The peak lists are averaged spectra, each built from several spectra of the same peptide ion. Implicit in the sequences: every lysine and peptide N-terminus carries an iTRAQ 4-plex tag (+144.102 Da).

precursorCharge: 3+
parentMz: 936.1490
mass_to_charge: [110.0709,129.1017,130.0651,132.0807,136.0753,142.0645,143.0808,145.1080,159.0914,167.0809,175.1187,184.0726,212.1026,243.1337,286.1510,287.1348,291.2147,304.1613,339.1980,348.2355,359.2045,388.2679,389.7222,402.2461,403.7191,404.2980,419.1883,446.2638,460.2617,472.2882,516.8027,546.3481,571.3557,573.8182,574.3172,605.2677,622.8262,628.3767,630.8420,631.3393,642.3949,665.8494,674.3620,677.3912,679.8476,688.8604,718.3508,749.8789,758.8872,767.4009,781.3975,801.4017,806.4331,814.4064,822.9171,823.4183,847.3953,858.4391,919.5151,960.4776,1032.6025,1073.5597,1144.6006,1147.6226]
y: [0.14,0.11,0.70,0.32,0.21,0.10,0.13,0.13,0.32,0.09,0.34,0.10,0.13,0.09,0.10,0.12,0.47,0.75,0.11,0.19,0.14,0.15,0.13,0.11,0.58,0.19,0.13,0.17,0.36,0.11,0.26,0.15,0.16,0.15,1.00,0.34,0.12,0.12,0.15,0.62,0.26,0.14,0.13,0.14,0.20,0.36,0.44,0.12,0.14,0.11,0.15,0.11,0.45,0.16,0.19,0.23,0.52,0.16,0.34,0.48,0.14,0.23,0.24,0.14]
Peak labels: 175.1187 is y1; 304.1613 is y2; 419.1883 is y3; 605.2677 is y4; 718.3508 is y5; 847.3953 is y6; 960.4776 is y7; 1073.5597 is y8; 1144.6006 is y9; 546.3481 is b2; 677.3912 is b3; 339.1980 is b3^2+; 806.4331 is b4; 403.7191 is b4^2+; 919.5151 is b5; 460.2617 is b5^2+; 1032.6025 is b6; 516.8027 is b6^2+; 1147.6226 is b7; 574.3172 is b7^2+; 631.3393 is b8^2+; 781.3975 is b10^2+; 286.1510 is y2-H2O; 287.1348 is y2-NH3; 622.8262 is b8-NH3^2+; 679.8476 is b9-NH3^2+; 822.9171 is b11-H2O^2+; 858.4391 is b12-H2O^2+; 243.1337 is int. EI; 159.0914 is Imm-W; 145.1080 is intact tag; 823.4183 is b11-H2O^2+ M+1
Candidates, best first:
1. EKMEILDNNWTALLELWDER - 99%
Mods: only the fixed ones
Elemental formula: C120[13C]6H196N30[15N]2O38S
Calculated monoisotopic mass: 2805.4251 Da
Bonds covered: 17 of 19

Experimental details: The sample comes from Plasmodium falciparum. Fragmentation = HCD.